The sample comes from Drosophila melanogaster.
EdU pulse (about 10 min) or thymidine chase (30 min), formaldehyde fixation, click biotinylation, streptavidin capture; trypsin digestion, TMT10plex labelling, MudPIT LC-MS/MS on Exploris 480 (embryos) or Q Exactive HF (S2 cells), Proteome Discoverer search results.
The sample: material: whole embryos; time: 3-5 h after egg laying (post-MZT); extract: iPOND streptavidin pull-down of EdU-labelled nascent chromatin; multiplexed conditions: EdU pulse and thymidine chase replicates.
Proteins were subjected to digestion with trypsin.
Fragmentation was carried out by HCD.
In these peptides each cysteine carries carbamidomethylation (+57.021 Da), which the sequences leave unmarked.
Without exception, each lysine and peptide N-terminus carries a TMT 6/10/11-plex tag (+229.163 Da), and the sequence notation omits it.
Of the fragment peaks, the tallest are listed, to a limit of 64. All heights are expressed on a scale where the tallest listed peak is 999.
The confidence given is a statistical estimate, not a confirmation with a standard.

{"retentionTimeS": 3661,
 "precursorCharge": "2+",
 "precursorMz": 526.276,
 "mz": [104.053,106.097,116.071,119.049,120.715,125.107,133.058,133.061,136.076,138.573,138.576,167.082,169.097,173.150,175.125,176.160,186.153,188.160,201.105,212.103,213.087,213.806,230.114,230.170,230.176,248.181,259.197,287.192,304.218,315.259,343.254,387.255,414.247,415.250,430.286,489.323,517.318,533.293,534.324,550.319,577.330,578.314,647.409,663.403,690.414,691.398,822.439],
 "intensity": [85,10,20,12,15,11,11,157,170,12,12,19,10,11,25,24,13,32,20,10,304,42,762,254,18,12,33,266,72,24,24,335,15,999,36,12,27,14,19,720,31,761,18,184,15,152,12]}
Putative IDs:
- GQYLMPN, 0.98
Mods: only the fixed ones
Cleavages seen: 6 of 6
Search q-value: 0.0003
Cleavage: one end was not made by the enzyme
Residues whose order the peaks leave open: none
What each peak is: 415.250 b2 | 230.114 y2 | 578.314 b3 | 550.319 a3 | 387.255 a2 | 213.087 y2-NH3 | 287.192 b1 | 230.170 tag ion | 663.403 a4 | 136.076 imm Y | 133.061 y1 | 691.398 b4 | 104.053 imm M | 259.197 a1 | 822.439 b5 | 212.103 y2-H2O